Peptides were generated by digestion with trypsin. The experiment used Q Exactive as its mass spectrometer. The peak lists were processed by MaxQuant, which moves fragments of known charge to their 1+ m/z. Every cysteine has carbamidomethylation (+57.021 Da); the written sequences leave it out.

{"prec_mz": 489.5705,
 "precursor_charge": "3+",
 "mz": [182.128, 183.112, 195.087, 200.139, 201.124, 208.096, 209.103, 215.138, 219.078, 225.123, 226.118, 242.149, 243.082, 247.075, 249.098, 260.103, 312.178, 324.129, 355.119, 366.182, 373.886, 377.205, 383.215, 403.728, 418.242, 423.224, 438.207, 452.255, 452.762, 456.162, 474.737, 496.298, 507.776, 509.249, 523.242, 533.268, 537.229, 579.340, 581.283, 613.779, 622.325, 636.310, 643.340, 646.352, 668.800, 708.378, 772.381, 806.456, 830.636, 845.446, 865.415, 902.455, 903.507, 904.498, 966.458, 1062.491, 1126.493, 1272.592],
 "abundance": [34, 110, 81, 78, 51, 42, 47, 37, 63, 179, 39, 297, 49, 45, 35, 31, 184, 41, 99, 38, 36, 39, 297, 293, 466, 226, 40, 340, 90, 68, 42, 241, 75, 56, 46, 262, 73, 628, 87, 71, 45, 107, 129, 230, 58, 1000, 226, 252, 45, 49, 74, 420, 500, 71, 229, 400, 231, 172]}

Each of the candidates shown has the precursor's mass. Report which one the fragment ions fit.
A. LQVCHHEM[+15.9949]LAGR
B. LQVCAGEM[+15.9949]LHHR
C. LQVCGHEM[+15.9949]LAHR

It's C: LQVCGHEM[+15.9949]LAHR.

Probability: 0.99
Fragment annotation: 225.123 [b2-NH3+], 242.149 [b2+], 312.178 [y2+], 324.129 [int GHE], 355.119 [int CGH], 366.182 [y3-NH3+], 383.215 [y3+], 496.298 [y4+], 579.340 [y5-CH4SO+], 643.340 [y5+], 668.800 [y11-NH3++], 708.378 [y6-CH4SO+], 772.381 [y6+], 902.455 [y8-CH4SO+], 966.458 [y8+], 1062.491 [y9-CH4SO+], 1126.493 [y9+]